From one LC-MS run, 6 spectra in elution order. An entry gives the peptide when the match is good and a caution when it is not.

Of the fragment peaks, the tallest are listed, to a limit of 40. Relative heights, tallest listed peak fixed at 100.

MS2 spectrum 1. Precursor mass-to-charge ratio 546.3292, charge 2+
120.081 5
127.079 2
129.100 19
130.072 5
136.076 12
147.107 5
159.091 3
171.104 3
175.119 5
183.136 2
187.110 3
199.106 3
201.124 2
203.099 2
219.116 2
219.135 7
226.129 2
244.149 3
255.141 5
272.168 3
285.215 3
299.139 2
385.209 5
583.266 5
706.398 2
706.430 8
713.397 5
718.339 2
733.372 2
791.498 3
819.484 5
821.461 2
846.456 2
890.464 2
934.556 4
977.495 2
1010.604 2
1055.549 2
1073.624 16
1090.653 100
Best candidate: RIDALHLPR isolated at M+1
Confidence in the match: probable, 90%
Lower-ranked matches: none found
Cleavages seen: 6 of 8 | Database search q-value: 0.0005
Matched peaks: y1 at 175.119, y2-NH3 at 255.141, y2 at 272.168, b6 at 706.398, y6 at 706.430, b7 at 819.484, y7 at 821.461, y8 at 934.556, precursor at 1090.653

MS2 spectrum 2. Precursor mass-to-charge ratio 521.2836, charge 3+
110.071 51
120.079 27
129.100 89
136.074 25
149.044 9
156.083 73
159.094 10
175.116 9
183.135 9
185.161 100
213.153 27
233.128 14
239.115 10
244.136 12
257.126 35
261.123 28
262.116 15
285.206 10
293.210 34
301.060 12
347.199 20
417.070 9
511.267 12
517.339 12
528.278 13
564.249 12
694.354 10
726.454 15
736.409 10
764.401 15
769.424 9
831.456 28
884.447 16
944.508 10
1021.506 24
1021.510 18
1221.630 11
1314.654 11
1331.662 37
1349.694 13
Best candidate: LVQTVHDLQGTITH
Confidence in the match: secure, 99%
Lower-ranked matches: none found
Precursor error: +1.9 ppm | Cleavages seen: 7 of 13 | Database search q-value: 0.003 | Peptide ends: one end was not made by the enzyme
Matched peaks: immonium H at 110.071, a2 at 185.161, y2-H2O at 239.115, y2 at 257.126, y9++ at 511.267, y5 at 528.278, y7 at 769.424, y8 at 884.447, y9 at 1021.506, y11 at 1221.630, y12-H2O at 1331.662, y12 at 1349.694

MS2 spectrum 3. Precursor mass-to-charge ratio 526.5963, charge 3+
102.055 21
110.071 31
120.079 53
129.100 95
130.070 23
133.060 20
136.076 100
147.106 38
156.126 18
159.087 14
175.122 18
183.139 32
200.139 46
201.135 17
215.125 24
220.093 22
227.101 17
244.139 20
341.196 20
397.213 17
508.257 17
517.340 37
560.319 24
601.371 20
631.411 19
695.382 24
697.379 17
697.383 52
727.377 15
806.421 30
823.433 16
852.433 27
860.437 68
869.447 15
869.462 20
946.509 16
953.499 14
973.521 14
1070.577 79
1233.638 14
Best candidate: EDVYPLYHNASLR isolated at M+1
Confidence in the match: secure, 99%
Lower-ranked matches: none found
Cleavages seen: 7 of 12 | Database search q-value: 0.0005
Matched peaks: a1 at 102.055, immonium H at 110.071, immonium Y at 136.076, y1 at 175.122, y4-NH3++ at 215.125, y5 at 560.319, y6 at 697.379, y7 at 860.437, y8 at 973.521, y9 at 1070.577, y10 at 1233.638

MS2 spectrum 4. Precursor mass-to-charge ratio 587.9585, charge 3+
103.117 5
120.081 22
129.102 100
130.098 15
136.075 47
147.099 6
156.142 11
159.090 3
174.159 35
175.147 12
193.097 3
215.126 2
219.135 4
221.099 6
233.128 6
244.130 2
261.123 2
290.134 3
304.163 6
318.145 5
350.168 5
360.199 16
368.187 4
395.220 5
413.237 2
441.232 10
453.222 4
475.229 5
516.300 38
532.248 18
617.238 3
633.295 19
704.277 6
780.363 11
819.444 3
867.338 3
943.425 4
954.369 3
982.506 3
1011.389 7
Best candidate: LKPYPGYYFTGDGAGR
Confidence in the match: probable, 90%
Lower-ranked matches: none found
Precursor error: +0.8 ppm | Cleavages seen: 6 of 15 | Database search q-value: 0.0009 | Peptide ends: one end was not made by the enzyme
Matched peaks: immonium F at 120.081, immonium Y at 136.075, int(YPG) at 318.145, y4 at 360.199, y5 at 475.229, y6 at 532.248, y7 at 633.295, y8 at 780.363, b7 at 819.444, y9 at 943.425, b8 at 982.506

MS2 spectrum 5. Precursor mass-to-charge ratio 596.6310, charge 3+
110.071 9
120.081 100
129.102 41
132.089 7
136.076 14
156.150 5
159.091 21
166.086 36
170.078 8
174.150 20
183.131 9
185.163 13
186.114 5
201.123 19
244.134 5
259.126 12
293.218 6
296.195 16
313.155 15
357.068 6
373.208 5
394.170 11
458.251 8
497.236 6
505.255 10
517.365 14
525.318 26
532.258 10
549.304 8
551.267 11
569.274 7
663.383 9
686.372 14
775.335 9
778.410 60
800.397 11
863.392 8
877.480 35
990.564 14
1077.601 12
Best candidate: DKETDWVLNVEPWR isolated at M+1
Confidence in the match: uncertain, 55%
Lower-ranked matches: none found
Matched peaks: immonium W at 159.091, b2 at 244.134, y3 at 458.251, b9++ at 551.267, y4-H2O at 569.274, y5 at 686.372, b6 at 775.335, y6 at 800.397

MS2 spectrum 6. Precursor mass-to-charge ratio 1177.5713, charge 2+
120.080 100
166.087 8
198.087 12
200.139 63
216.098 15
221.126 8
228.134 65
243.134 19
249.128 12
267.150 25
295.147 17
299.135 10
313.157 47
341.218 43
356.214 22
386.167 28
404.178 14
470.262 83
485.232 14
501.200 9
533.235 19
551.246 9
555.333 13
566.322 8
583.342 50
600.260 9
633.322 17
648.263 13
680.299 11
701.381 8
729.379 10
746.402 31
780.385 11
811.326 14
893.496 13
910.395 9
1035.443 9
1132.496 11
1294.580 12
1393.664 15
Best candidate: NIIELYFDNGNVVSTNTFFF
Confidence in the match: probable, 90%
Lower-ranked matches: none found
Precursor error: +0.6 ppm | Cleavages seen: 7 of 19 | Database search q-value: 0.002 | Peptide ends: one end was not made by the enzyme
Matched peaks: immonium F at 120.080, y1 at 166.087, int(TN-H2O) at 198.087, a2 at 200.139, int(TN) at 216.098, b2 at 228.134, int(IE) at 243.134, y2-H2O at 295.147, y2 at 313.157, b3 at 341.218, int(STNT) at 404.178, b4 at 470.262, b5-NH3 at 566.322, b5 at 583.342, b6-NH3 at 729.379, b6 at 746.402

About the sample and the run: Cleaved with trypsin.